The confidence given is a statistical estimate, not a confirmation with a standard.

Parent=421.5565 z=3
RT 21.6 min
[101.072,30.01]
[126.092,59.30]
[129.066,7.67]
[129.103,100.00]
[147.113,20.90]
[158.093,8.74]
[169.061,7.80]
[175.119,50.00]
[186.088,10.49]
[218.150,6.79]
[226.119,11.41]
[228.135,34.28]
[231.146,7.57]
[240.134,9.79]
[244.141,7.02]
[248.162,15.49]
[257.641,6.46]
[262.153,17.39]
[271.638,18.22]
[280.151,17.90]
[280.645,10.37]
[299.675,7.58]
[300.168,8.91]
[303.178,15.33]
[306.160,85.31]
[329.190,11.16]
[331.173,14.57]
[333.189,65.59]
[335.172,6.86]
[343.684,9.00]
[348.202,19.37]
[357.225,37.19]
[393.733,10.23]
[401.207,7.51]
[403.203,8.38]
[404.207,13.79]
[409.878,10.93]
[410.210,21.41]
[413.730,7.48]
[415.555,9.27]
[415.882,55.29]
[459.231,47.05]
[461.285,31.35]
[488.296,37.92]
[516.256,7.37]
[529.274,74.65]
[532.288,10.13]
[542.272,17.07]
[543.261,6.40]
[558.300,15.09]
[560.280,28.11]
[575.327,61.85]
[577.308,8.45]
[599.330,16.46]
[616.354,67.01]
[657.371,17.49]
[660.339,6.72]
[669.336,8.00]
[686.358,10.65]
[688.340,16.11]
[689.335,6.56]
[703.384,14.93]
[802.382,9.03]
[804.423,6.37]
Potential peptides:
1) RSSQTQNKASR, probability 0.99
PTMs: none; Formula: C48H87N21O19; Share of listed intensity explained: 42%; Backbone bonds with an ion: 9 of 10; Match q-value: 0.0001
Marked peaks:
y3 333.189
y5 575.327
precursor-NH3³⁺ 415.882
y1 175.119
b4 459.231
y4 461.285
imm(Q) 101.072
b5 560.280
b5-H2O²⁺ 271.638
y2 262.153
b5-H2O 542.272
b6 688.340
a3 303.178
y5-NH3 558.300
y6 703.384
b3 331.173
y6-NH3 686.358
b5²⁺ 280.645
a5 532.288
precursor-H2O³⁺ 415.555
b7 802.382
y6-NH3²⁺ 343.684
y1-NH3 158.093
y4²⁺ 231.146
b2 244.141
a6 660.339

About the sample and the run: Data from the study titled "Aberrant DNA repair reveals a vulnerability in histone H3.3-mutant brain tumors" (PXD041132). Sampled organism(s): Homo sapiens. The enzyme used for digestion was trypsin. MS/MS on Q Exactive HF, fragmentation by HCD.